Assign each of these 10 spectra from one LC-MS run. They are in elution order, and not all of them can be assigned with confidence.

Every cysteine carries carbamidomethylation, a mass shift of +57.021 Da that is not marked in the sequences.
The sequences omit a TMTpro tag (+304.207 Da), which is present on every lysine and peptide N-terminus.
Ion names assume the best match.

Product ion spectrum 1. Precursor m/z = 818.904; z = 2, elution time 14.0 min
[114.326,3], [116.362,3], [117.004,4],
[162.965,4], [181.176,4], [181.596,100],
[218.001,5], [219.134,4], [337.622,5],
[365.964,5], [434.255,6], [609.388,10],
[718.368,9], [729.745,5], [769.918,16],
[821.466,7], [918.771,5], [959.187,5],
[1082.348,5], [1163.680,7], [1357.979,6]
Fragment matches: 434.255 b1+, 609.388 y3+, 718.368 b4-H3PO4+, 769.918 precursor-H3PO4++, 821.466 y5+
Peptide candidates: {"ESQS[Phospho]PDSAK": "70%", "ES[Phospho]QSPDSAK": "15%"}
Too few site-determining ions to place the modification firmly.
Observed mass: 1635.793 Da

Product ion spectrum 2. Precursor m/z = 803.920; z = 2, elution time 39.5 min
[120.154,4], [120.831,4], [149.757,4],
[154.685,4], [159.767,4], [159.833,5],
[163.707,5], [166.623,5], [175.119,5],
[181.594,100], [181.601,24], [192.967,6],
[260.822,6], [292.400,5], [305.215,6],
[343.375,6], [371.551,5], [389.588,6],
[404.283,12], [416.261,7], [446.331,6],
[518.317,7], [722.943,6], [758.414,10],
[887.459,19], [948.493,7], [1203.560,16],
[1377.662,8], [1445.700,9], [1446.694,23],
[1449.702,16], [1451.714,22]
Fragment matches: 175.119 y1+, 305.215 whole tag, 404.283 b1+, 416.261 y4+, 758.414 y8+, 887.459 y9+, 948.493 b6+, 1203.560 y12+
Peptide candidates: {"VNSDEVGGEALGR": "99%"}
Modified residues: only the fixed ones; Explained intensity: 22%; Observed mass: 1605.825 Da

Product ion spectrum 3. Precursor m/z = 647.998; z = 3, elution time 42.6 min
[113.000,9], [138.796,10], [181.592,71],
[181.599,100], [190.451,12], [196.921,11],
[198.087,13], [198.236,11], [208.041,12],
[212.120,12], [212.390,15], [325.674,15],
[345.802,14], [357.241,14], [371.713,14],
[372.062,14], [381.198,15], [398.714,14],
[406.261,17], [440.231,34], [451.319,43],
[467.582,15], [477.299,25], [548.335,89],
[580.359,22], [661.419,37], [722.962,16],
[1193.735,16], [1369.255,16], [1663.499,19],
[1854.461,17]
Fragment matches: 398.714 y4-H3PO4++, 406.261 b1+, 451.319 y1+, 477.299 b2+, 548.335 b3+, 580.359 y2+, 661.419 b4+
Peptide candidates: {"TAALQSATS[Phospho]M[Oxidation]EK": "55%", "TAALQS[Phospho]ATSM[Oxidation]EK": "30%", "TAALQSAT[Phospho]SM[Oxidation]EK": "10%"}
Too few site-determining ions to place the modification firmly.
Observed mass: 1940.972 Da

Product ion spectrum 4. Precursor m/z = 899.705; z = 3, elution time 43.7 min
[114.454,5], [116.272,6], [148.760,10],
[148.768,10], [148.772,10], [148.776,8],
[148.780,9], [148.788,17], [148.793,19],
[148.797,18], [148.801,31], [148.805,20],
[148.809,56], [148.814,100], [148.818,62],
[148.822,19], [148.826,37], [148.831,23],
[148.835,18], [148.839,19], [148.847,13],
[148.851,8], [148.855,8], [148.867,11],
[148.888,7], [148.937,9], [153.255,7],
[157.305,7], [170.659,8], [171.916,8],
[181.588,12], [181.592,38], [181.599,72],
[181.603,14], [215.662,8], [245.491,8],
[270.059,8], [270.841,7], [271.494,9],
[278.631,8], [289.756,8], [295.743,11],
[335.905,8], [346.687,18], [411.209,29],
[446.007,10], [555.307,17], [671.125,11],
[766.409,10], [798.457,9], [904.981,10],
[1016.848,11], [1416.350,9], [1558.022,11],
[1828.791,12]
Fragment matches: 346.687 b3++, 411.209 b4++, 555.307 b2+
Peptide candidates: {"SYHEAYEPDY[Phospho]GGGYSPSYDR": "15%", "SYHEAY[Phospho]EPDYGGGYSPSYDR": "15%", "SYHEAYEPDYGGGYSPSY[Phospho]DR": "10%", "SYHEAYEPDYGGGYS[Phospho]PSYDR": "10%"}
Too few site-determining ions to place the modification firmly.
Observed mass: 2696.093 Da

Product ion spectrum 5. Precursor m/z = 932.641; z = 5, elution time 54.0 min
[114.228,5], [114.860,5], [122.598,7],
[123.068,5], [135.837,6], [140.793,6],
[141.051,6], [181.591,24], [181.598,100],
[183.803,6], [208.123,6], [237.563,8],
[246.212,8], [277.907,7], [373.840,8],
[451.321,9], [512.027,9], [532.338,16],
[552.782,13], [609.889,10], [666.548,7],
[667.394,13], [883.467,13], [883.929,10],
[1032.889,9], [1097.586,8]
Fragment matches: 451.321 y1+, 532.338 b2+, 667.394 y3+, 883.467 y5+, 1097.586 y7+
Peptide candidates: {"NIQQDNSEAGTQPQVQTDGQQTSQS[Phospho]PPSPELTSEESK": "25%", "NIQQDNSEAGTQPQVQTDGQQTSQSPPS[Phospho]PELTSEESK": "20%", "NIQQDNSEAGTQPQVQTDGQQTS[Phospho]QSPPSPELTSEESK": "5%"}
Too few site-determining ions to place the modification firmly.
Observed mass: 4658.169 Da

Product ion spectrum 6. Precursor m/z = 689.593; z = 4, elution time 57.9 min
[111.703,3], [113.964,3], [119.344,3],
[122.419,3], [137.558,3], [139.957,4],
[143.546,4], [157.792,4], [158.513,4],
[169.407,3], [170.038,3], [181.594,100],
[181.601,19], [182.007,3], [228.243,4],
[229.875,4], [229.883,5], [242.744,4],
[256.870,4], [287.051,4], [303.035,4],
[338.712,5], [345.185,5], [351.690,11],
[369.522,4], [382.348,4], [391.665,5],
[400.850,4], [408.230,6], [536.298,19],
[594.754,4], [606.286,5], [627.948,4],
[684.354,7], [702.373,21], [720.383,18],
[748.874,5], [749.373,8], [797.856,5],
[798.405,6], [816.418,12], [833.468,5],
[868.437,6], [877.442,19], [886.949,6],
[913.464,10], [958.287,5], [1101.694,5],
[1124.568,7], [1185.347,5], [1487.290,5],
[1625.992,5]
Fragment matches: 536.298 b3+, 606.286 y6+, 684.354 y13-H3PO4++, 702.373 b5-H2O+, 720.383 b5+, 748.874 y14-H3PO4++, 749.373 y14-H3PO4++ isotope, 797.856 y14++, 798.405 y8-H2O+, 816.418 y8+, 833.468 b6+, 877.442 y17-H3PO4++, 1124.568 y11-H3PO4+
Peptide candidates: {"SSGPSLAGTVESRPQT[Phospho]PLSEASGR": "80%", "SSGPSLAGTVES[Phospho]RPQTPLSEASGR": "5%"}
Too few site-determining ions to place the modification firmly.
Observed mass: 2754.343 Da

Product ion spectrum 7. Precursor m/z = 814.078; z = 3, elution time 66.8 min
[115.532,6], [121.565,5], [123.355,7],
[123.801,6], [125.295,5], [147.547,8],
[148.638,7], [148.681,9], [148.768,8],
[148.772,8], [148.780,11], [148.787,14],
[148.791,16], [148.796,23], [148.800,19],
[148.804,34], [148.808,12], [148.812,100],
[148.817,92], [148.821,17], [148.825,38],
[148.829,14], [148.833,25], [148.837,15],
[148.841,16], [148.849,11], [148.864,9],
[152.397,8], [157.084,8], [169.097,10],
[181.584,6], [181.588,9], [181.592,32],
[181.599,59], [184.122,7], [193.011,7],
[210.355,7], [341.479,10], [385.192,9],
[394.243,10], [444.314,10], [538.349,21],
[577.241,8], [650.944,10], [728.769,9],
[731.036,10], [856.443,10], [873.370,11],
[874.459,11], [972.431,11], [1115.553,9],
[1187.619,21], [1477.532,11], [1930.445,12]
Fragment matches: 538.349 y2+, 873.370 b5+, 874.459 b6-H3PO4+, 972.431 b6+, 1187.619 y8+
Peptide candidates: {"SS[Phospho]DQAVPAIPTSNSYSK": "55%", "S[Phospho]SDQAVPAIPTSNSYSK": "30%"}
Too few site-determining ions to place the modification firmly.
Observed mass: 2439.212 Da

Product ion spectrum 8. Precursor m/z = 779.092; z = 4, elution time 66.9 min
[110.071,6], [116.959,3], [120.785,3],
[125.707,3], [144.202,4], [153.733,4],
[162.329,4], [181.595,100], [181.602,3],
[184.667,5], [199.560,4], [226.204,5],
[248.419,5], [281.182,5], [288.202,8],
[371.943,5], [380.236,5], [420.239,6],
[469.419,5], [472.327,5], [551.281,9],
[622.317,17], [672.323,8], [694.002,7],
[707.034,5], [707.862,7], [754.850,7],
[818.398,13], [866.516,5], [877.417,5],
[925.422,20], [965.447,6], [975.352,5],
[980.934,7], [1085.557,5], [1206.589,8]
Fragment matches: 110.071 imm H, 288.202 y2+, 420.239 b1+, 551.281 b2+, 622.317 b3+, 818.398 y7+, 925.422 b6+
Peptide candidates: {"DMATSDIQMFHHCS[Phospho]IHGNTEELR": "90%"}
Modified residues: phosphorylation on S14; Explained intensity: 25%; Observed mass: 3112.339 Da

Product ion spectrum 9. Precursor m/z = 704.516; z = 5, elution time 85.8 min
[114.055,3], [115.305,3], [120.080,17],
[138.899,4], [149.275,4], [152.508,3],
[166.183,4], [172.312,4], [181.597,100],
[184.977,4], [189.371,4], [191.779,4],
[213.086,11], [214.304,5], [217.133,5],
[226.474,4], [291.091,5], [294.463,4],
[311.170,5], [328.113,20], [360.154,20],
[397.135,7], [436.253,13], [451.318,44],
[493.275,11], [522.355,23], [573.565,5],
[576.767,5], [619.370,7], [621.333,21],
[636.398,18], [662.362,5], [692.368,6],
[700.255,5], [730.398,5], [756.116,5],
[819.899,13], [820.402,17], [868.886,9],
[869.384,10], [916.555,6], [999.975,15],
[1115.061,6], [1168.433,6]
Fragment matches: 120.080 imm F, 328.113 int. PDD, 360.154 int. PFD, 436.253 b1+, 451.318 y1+, 493.275 b2+, 522.355 y2+, 619.370 y3-NH3+, 621.333 b3+, 636.398 y3+, 692.368 b4+, 868.886 b14-H3PO4++, 869.384 b14-H3PO4++ isotope
Peptide candidates: {"MGQAGS[Phospho]TISNS[Phospho]HAQPFDFPDDSQNAK": "25%", "MGQAGS[Phospho]TIS[Phospho]NSHAQPFDFPDDSQNAK": "20%", "MGQAGS[Phospho]T[Phospho]ISNSHAQPFDFPDDSQNAK": "10%", "MGQAGSTIS[Phospho]NS[Phospho]HAQPFDFPDDSQNAK": "10%"}
Too few site-determining ions to place the modification firmly.
Observed mass: 3517.544 Da

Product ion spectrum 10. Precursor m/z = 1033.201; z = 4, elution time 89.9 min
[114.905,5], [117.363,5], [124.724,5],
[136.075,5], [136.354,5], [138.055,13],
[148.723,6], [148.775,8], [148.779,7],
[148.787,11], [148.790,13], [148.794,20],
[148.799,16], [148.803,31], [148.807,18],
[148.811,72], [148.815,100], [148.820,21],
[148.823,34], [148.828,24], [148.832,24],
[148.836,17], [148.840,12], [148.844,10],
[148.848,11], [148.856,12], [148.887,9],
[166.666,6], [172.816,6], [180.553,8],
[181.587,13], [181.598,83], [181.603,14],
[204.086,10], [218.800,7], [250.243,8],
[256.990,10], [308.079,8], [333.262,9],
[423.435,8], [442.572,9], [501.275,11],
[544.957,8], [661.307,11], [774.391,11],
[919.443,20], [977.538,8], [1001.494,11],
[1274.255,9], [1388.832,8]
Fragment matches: 136.075 imm Y, 501.275 y4+, 661.307 y5+, 774.391 y6+, 919.443 b6+
Peptide candidates: {"GAEQDNPNQY[Phospho]SWGENYAASSGLMSTSPELCPTQR": "30%", "GAEQDNPNQYSWGENY[Phospho]AASSGLMSTSPELCPTQR": "20%", "GAEQDNPNQYSWGENYAASSGLMSTS[Phospho]PELCPTQR": "5%"}
Too few site-determining ions to place the modification firmly.
Observed mass: 4128.775 Da

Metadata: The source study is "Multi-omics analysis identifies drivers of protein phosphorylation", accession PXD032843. Taxon: Mus musculus. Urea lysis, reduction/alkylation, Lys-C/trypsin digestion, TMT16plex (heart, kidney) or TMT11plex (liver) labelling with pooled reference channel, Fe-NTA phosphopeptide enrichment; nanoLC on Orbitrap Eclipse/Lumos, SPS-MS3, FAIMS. Recorded for this sample: strain: Collaborative Cross strains (mixed in multiplex); material: heart; treatment: fasted 6 hours; extract: Fe-NTA phosphopeptide enrichment; multiplexed samples: male and female mice of 58 Collaborative Cross strains plus pooled reference. The protein sample was treated with trypsin for digestion. MS/MS fragmentation: HCD.